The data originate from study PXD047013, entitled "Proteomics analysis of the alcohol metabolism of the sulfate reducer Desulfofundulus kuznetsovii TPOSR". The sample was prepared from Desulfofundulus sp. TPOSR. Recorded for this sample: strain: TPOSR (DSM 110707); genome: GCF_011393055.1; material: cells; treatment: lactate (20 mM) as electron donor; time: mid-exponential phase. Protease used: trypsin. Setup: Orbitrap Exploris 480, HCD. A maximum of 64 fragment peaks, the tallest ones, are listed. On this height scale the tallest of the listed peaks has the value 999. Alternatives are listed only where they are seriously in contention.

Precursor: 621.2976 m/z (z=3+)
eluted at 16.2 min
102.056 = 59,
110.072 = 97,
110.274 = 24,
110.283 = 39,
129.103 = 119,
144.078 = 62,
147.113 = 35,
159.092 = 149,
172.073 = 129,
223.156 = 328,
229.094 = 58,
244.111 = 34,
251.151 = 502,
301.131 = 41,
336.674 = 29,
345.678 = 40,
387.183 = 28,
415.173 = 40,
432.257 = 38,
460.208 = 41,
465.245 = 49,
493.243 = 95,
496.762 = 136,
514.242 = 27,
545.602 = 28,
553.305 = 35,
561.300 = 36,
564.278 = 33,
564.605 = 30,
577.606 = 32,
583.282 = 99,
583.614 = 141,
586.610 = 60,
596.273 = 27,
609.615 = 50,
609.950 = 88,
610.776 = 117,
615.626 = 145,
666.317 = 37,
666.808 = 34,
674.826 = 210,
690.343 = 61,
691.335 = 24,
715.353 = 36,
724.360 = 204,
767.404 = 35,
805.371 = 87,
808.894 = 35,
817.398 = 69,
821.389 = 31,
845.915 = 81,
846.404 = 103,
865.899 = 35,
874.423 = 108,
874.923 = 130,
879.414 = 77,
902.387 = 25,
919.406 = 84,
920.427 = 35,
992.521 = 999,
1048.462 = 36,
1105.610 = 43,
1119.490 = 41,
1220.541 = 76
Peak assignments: 147.113 [y1 +K], 432.257 [y3 +RE], 561.300 [y4 +E], 690.343 [y5 +E], 345.678 [y5^2], 805.371 [y6 +D], 919.406 [y7 +N], 460.208 [y7^2], 1048.462 [y8 +E], 1119.490 [y9 +A], 1220.541 [y10 +T], 610.776 [y10^2], 674.826 [y11^2 +K], 724.360 [y12^2 +V], 817.398 [y13^2 +W], 845.915 [y14^2 +G], 564.278 [y14^3], 874.423 [y15^2 +G], 583.282 [y15^3], 172.073 [b2 +NG], 229.094 [b3 +G], 415.173 [b4 +W], 514.242 [b5 +V], 129.103 [y1-H2O], 336.674 [y5-H2O^2], 902.387 [y7-NH3], 666.317 [y11-NH3^2], 715.353 [y12-H2O^2], 808.894 [y13-NH3^2], 865.899 [y15-NH3^2], 144.078 [a2], 615.626 [precursor-NH3^3], 301.131 [internal-GGW], 102.056 [E immonium], 159.092 [W immonium], 583.614 [y15^3 isotope], 874.923 [y15^2 isotope]
Top hit: NGGWVKTAENDEEREK - 99%
Mods: none
Elemental formula: C77H120N24O30
From protein: Glycolate oxidase (SAMN02745219_02946, A0A1M6KQQ4)
Measured neutral mass: 1860.871 Da
Order taken from the database: R14-E15